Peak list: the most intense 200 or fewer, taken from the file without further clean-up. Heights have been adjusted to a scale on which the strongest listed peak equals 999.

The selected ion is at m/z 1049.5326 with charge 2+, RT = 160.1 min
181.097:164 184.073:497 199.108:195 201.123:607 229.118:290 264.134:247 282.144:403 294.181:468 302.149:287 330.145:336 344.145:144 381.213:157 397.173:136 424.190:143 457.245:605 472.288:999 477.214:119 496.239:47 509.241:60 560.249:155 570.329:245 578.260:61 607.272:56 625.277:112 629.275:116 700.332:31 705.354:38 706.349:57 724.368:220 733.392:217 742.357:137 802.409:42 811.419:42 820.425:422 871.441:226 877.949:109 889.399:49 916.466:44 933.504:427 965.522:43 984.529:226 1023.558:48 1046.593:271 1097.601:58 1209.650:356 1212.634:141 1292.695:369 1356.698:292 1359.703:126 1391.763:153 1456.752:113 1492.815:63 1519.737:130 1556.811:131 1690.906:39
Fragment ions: 294.18 y2, 457.25 y3, 570.33 y4, 733.39 y5, 820.43 y6, 933.50 y7, 1046.59 y8, 1209.65 y9, 1356.70 y10, 1556.81 y12, 877.95 y14++, 229.12 b2, 344.15 b3, 742.36 b7, 889.40 b8, 802.41 y6-H2O, 1292.70 y10-CH4SO, 1391.76 y11-CH4SO, 1492.82 y12-CH4SO, 1690.91 y14-CH4SO, 625.28 b6-H2O, 201.12 a2, 181.10 PT-H2O internal, 199.11 PT internal, 424.19 M[Oxidation]YL internal
Best match: DLDPTTVM[Oxidation]YLLSYIYFK (90%)
Modified residues: oxidation on M8
Formula: C100H148N18O29S
Matched intensity: 54%
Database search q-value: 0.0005
Measured neutral mass: 2097.051 Da
Order not fixed by the main ion series: D1-L2, P4-T5, T6-V7, F16-K17

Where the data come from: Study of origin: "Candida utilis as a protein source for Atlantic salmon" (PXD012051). Organism(s): Salmo salar. Sample details: material: blood plasma. The enzyme used for digestion was trypsin. The data come from Q Exactive.